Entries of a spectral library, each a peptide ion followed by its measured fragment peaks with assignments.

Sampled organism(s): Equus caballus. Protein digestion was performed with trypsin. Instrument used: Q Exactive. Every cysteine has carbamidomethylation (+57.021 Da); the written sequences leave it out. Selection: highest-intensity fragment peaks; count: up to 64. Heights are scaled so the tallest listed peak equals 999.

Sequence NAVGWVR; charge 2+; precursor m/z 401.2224
mz 130.0652 intensity 76
mz 130.0865 intensity 306
mz 130.1057 intensity 79
mz 136.0758 intensity 491
mz 141.0658 intensity 305
mz 141.1022 intensity 82
mz 142.0975 intensity 80
mz 143.1180 intensity 253
mz 147.1128 intensity 369
mz 152.0817 intensity 60
mz 156.0769 intensity 253
mz 157.0971 intensity 69
mz 158.0925 intensity 758 [a2+]
mz 159.0913 intensity 228 [imm(W)]
mz 169.1335 intensity 541
mz 170.0965 intensity 74
mz 171.1127 intensity 112
mz 175.1190 intensity 999 [y1+]
mz 185.1646 intensity 58
mz 186.0874 intensity 327 [b2+]
mz 187.1441 intensity 483
mz 197.1289 intensity 125
mz 199.1806 intensity 193
mz 200.1395 intensity 208
mz 203.1394 intensity 157
mz 215.1390 intensity 76
mz 216.0977 intensity 143
mz 216.1132 intensity 62
mz 223.1077 intensity 147
mz 226.1185 intensity 151
mz 226.1550 intensity 92
mz 227.1755 intensity 83
mz 230.1497 intensity 62
mz 243.1340 intensity 78
mz 244.1083 intensity 196
mz 246.1814 intensity 62
mz 247.1077 intensity 64
mz 254.1498 intensity 103
mz 257.1610 intensity 148 [a3+]
mz 262.1398 intensity 136
mz 268.1292 intensity 59 [b3-NH3+]
mz 270.1809 intensity 106
mz 271.1768 intensity 58
mz 274.1872 intensity 112 [y2+]
mz 275.2077 intensity 81
mz 279.1453 intensity 83
mz 285.1562 intensity 77 [b3+]
mz 341.2190 intensity 118
mz 343.1763 intensity 99 [internal VGW]
mz 346.2457 intensity 60
mz 396.1660 intensity 60
mz 409.1464 intensity 66
mz 418.9944 intensity 227
mz 432.2450 intensity 67
mz 432.2815 intensity 67
mz 460.2661 intensity 103 [y3+]
mz 517.2884 intensity 869 [y4+]
mz 586.3201 intensity 89
mz 595.3189 intensity 61
mz 604.3301 intensity 202
mz 616.3564 intensity 502 [y5+]
mz 687.3900 intensity 79 [y6+]
mz 697.3801 intensity 154
mz 710.3494 intensity 119
Match confidence: 99%